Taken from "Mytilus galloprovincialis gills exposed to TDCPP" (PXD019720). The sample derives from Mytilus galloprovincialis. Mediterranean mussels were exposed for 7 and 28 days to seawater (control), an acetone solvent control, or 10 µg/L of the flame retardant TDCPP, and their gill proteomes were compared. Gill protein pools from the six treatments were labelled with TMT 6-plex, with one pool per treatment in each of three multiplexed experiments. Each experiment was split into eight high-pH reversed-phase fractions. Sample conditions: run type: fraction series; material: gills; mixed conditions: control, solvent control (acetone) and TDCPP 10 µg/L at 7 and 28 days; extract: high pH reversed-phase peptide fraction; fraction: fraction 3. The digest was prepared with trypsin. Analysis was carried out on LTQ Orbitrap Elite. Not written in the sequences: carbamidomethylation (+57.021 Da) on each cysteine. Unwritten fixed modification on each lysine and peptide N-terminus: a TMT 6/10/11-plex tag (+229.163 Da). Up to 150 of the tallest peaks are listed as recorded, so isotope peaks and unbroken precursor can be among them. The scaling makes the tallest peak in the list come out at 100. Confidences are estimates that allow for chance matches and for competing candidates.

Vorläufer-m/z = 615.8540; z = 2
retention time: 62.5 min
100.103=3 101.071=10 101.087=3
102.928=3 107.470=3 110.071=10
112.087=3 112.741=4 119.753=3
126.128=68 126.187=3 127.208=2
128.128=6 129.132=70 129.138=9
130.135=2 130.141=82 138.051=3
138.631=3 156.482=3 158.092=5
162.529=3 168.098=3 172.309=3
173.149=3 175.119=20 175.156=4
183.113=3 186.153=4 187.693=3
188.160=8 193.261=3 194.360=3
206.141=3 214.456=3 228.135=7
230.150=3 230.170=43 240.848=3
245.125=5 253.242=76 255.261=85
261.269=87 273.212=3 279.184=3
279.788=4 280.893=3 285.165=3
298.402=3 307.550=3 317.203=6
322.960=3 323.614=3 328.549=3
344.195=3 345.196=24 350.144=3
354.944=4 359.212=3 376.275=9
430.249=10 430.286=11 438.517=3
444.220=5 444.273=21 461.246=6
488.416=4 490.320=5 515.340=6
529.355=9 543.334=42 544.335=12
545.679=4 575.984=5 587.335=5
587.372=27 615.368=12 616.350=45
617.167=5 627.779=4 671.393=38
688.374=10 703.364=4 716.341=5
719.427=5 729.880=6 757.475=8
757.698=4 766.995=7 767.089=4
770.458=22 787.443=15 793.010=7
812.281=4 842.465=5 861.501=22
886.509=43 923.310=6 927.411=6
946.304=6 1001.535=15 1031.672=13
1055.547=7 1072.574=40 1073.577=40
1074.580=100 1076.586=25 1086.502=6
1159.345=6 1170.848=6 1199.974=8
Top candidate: DVVQVQASR
Assignment confidence: high, 99%
PTMs: only the fixed ones
Elemental formula: C49[13C]4H92N15[15N]O17
Share of listed intensity explained: 37%
Bond coverage: 6 of 8
Protein match: Protocadherin Fat 4 (MGAL_10B040811, A0A8B6CNR6)
Location: 1766-1774
Species: Mytilus galloprovincialis
Measured neutral mass: 1229.693 Da
Residues the ladder does not order: Q6-S8
Ions assigned:
- imm. Q, 101.071
- imm. R-NH3, 112.087
- reporter, 126.128
- reporter, 128.128
- reporter, 129.132
- reporter, 129.138
- reporter, 130.135
- reporter, 130.141
- y1-NH3+, 158.092
- y1+, 175.119
- cleaved tag, 230.170
- y2-NH3+, 245.125
- a1+, 317.203
- b1+, 345.196
- y4-NH3+, 444.220
- y4+, 461.246
- a3+, 515.340
- b3+, 543.334
- b3+ isotope, 544.335
- b4+, 671.393
- y6+, 688.374
- b5+, 770.458
- y7+, 787.443
- y8+, 886.509